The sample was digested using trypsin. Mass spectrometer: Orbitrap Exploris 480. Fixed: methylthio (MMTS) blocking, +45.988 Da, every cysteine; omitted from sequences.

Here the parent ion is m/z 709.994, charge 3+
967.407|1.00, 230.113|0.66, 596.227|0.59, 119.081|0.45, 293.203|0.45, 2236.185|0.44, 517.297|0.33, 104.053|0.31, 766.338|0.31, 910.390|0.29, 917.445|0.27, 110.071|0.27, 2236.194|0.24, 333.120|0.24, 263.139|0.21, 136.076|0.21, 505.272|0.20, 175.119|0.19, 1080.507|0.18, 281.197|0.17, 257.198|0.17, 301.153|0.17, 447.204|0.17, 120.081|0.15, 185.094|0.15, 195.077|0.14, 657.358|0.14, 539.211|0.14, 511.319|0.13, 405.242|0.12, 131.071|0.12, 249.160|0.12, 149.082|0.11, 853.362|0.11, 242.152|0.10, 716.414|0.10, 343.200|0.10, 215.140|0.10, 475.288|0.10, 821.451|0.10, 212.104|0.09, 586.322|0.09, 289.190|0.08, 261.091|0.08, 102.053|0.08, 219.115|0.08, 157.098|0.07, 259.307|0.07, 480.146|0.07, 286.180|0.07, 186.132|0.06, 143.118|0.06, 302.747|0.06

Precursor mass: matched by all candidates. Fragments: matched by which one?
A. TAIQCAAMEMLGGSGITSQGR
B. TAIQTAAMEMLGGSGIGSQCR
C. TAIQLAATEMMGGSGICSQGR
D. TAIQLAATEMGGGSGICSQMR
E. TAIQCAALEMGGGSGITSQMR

TAIQTAAMEMLGGSGIGSQCR, choice B. Ion matches (b and y): 2 for A, 12 for B, 7 for C, 2 for D and 2 for E.

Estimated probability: 99%
What each peak is: 104.053: M immonium, 175.119: y1, 286.180: b3, 301.153: int(QTA), 343.200: int(IQT), 539.211: y4, 586.322: b6, 596.227: y5, 657.358: b7, 766.338: y7, 853.362: y8, 910.390: y9, 917.445: b9, 967.407: y10, 1080.507: y11